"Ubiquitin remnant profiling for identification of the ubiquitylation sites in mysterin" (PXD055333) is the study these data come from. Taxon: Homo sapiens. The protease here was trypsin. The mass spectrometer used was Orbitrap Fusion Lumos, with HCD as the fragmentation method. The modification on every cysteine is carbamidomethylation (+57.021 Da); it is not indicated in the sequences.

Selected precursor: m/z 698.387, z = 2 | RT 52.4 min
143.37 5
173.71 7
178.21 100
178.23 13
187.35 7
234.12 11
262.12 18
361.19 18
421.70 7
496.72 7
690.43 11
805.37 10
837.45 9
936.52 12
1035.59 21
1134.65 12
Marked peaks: 837.45 y6, 936.52 y7 +V, 1035.59 y8 +V, 1134.65 y9 +V, 262.12 b2 +NF, 361.19 b3 +V, 234.12 a2
Suggested sequence: NFVVVM[Oxidation]VTK[GG]TK
Est. probability: 0.80
Runners-up: NFVVVM[Oxidation]VTKTK[GG], probability 0.15
Too few site-determining ions to place the modification firmly.
Protein: UV excision repair protein RAD23 homolog A (RAD23A, P54725)
Protein's organism: Homo sapiens